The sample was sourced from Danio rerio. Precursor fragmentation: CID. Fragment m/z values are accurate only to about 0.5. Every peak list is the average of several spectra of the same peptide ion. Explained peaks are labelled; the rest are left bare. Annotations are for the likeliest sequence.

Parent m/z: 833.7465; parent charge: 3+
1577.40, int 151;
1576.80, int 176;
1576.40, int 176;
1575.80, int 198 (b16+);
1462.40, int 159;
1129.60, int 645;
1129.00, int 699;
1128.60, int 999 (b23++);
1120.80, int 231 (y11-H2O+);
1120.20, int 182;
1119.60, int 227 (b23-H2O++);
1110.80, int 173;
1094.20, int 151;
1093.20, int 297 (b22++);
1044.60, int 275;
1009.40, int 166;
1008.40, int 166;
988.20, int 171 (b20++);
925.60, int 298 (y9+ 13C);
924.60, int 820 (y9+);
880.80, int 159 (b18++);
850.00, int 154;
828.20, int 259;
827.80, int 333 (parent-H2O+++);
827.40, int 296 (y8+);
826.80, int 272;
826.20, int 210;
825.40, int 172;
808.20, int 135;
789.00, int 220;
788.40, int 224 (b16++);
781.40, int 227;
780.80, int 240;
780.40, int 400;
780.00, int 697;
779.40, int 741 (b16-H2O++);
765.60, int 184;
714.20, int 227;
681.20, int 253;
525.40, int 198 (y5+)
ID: VSADADDPFDALSGTLPSSQPLAPK, uncertain, 60%